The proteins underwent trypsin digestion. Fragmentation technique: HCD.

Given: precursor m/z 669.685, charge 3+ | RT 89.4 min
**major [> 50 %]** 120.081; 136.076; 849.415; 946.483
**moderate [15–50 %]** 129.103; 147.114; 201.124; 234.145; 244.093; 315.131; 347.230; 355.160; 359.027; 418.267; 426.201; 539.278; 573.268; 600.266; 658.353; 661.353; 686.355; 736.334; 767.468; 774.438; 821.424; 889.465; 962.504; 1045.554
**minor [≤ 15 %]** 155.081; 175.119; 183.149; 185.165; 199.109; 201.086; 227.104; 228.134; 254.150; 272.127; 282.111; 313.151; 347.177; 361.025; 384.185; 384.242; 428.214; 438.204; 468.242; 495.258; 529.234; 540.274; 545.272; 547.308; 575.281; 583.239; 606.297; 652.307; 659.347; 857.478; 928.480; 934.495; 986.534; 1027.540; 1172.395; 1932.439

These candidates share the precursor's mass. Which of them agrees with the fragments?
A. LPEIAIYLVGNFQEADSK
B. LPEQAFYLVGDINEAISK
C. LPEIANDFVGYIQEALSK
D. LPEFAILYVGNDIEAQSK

Answer: B

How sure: 99%
Peak assignments: 120.081 -> immonium F | 129.103 -> y1-H2O | 136.076 -> immonium Y | 147.114 -> y1 | 183.149 -> a2 | 199.109 -> internal PE-CO | 201.086 -> internal EA | 201.124 -> y4-NH3²⁺ | 227.104 -> internal PE | 228.134 -> internal IN | 234.145 -> y2 | 244.093 -> internal NE | 272.127 -> internal VGD | 315.131 -> internal NEA | 347.230 -> y3 | 355.160 -> internal PEQ | 418.267 -> y4 | 426.201 -> internal PEQA | 428.214 -> internal INEA | 468.242 -> b4 | 495.258 -> internal AFYL | 539.278 -> b5 | 547.308 -> y5 | 573.268 -> internal PEQAF | 658.353 -> a6 | 661.353 -> y6 | 686.355 -> b6 | 736.334 -> internal PEQAFY | 774.438 -> y7 | 821.424 -> a7 | 849.415 -> b7 | 889.465 -> y8 | 928.480 -> y9-H2O | 946.483 -> y9 | 962.504 -> b8 | 1027.540 -> y10-H2O | 1045.554 -> y10